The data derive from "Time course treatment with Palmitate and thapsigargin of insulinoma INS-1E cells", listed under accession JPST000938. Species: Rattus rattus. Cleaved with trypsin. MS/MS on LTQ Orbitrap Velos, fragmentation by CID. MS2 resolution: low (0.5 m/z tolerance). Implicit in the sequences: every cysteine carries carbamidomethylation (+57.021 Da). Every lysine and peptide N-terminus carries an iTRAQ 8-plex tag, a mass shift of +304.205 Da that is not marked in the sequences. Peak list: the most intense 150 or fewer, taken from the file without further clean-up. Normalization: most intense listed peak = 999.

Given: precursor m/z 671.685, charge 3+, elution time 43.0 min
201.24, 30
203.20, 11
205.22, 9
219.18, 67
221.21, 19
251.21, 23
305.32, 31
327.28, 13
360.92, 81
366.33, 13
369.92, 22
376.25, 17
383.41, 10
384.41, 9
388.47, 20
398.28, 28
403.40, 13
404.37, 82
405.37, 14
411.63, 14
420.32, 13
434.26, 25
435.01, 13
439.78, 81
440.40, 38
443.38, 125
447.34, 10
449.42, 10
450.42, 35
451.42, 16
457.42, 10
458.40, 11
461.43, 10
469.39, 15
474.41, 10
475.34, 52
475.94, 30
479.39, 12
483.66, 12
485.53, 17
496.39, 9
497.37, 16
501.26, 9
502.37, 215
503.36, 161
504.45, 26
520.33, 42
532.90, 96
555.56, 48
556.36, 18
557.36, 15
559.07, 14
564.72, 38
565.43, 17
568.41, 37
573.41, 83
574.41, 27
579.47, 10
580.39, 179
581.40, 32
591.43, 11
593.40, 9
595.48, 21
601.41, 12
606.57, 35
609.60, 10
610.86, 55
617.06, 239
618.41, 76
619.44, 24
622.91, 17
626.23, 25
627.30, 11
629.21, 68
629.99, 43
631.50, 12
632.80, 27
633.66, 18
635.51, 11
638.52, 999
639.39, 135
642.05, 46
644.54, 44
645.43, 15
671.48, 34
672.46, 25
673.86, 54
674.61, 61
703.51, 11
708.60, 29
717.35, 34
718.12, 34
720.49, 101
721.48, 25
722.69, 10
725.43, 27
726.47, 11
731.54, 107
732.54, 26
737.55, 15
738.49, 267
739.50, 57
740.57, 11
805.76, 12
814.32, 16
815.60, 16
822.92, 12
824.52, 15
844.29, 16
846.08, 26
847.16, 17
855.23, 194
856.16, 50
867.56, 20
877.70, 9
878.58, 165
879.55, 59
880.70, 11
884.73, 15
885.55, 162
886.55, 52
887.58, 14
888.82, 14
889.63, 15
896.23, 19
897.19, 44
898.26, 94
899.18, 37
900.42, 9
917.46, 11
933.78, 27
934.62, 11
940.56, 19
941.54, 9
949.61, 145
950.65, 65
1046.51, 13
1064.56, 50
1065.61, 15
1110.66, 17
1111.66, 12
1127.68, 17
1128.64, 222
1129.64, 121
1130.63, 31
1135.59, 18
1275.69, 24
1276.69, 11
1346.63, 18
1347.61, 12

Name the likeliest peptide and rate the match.
  VVDLM[Oxidation]AYM[Dioxidation]ASKE 0.90

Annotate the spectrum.
369.92 = y4²⁺, 404.37 = b1, 405.37 = b1 13C, 439.78 = b5²⁺, 532.90 = y6²⁺, 568.41 = y7²⁺, 580.39 = y2, 581.40 = y2 13C, 618.41 = b3, 619.44 = b3 13C, 638.52 = b8²⁺, 642.05 = y8²⁺, 673.86 = b9²⁺, 720.49 = y4-H2O, 731.54 = b4, 732.54 = b4 13C, 738.49 = y4, 739.50 = y4 13C, 878.58 = b5, 879.55 = b5 13C, 933.78 = b11²⁺, 949.61 = b6, 950.65 = b6 13C, 1064.56 = y6, 1065.61 = y6 13C, 1275.69 = b8, 1276.69 = b8 13C

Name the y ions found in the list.
y2, y4, y6, y7 and y8.

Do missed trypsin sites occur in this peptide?
The sequence shows 1: after K11.

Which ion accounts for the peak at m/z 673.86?
Peak at m/z 673.86, assigned b9²⁺: the first 9 residues (VVDLMAYMA), charge 2+.